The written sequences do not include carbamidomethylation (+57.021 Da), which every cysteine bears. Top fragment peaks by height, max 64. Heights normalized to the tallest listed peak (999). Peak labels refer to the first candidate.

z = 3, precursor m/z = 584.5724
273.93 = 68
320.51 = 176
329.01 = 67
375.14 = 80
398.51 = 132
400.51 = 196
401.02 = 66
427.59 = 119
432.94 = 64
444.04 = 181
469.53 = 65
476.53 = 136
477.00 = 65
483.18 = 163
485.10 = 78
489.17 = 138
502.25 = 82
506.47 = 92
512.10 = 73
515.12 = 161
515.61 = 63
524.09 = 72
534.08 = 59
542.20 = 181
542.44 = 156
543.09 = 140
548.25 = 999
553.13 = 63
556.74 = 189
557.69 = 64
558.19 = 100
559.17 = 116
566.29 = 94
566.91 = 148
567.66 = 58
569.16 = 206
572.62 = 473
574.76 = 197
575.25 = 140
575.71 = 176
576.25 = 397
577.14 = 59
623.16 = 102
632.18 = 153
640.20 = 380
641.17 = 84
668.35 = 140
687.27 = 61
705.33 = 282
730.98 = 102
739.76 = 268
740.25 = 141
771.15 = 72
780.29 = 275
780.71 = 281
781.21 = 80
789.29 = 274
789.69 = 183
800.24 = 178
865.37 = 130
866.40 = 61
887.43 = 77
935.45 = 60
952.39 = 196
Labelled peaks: [(576.25, "y5"), (640.20, "b7"), (705.33, "y6"), (780.29, "b15-18(2+)"), (789.29, "b15(2+)"), (739.76, "b14(2+)"), (569.16, "b6"), (952.39, "y8"), (400.51, "b8(2+)"), (556.74, "y9(2+)"), (444.04, "b9(2+)"), (800.24, "b8"), (515.12, "b10-18(2+)"), (632.18, "b12(2+)"), (489.17, "y4"), (865.37, "y7"), (623.16, "b12-18(2+) or b7-17"), (641.17, "b7 isotope"), (375.14, "y3"), (512.10, "b5"), (524.09, "b10(2+)"), (687.27, "y6-18"), (866.40, "y7 isotope"), (577.14, "y5 isotope")]
Rank 1: HDTSAGACSCESNTVR [99%]
Modifications: only the fixed ones | Monoisotopic mass: 1750.6999 Da | Precursor mass error: -2.6 ppm | Explained intensity: 42% | Bond coverage: 11 of 15 | Measured neutral mass: 1750.695 Da | Order taken from the database: H1-A5

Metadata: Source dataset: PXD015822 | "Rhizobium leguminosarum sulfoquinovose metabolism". The sample analysed here came from Rhizobium cf. leguminosarum. Sample conditions: material: whole cell lysate; treatment: sulfoquinovose. The proteins had been digested by trypsin. The mass spectrometer used was LTQ Orbitrap Elite, with CID as the fragmentation method. Expect fragment mass errors of up to 0.5 m/z.